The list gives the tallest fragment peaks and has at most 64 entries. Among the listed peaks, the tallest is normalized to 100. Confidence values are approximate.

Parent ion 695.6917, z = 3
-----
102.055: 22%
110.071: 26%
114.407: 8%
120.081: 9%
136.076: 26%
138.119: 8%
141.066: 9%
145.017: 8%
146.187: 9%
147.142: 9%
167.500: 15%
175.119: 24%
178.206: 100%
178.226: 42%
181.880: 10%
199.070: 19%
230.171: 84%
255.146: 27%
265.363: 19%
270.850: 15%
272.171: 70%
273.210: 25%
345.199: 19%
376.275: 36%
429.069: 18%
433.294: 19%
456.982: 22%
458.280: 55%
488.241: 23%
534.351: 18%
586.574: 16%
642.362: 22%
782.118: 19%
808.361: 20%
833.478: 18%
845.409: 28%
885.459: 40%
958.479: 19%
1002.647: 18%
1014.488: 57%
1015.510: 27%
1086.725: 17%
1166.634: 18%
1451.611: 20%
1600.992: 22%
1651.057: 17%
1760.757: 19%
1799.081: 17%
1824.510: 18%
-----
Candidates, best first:
- (tmt)-DLPSAGDEILEVESEPR (99%)
Mods: a TMT 6/10/11-plex tag on the N-terminus
Elemental formula: C86[13C]4H146N21[15N]O34
Bond coverage: 10 of 16
Organism: Mus musculus
Precursor neutral mass: 2084.053 Da
Order not shown by the fragments: P3-S4, A5-D7, E11-E13, S14-E15
Peaks accounted for: y1 (175.119), y2 (272.171), y4 (488.241), y7 (845.409), y8 (958.479), b1 (345.199), b2 (458.280), b4 (642.362), b7 (885.459), b8 (1014.488), y2-NH3 (255.146), immonium E (102.055), whole tag (230.171)

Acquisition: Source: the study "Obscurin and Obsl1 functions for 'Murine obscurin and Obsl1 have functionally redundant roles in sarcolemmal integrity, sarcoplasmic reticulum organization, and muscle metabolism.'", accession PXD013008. The sample analysed here came from Mus musculus. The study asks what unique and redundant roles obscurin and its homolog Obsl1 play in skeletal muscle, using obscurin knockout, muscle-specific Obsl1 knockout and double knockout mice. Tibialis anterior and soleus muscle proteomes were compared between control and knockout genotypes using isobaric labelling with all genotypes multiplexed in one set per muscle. Sample details: run type: fraction series; material: tibialis anterior muscle. Cleaved with trypsin. The measurements used LTQ Orbitrap Elite as the mass spectrometer and HCD for fragmentation.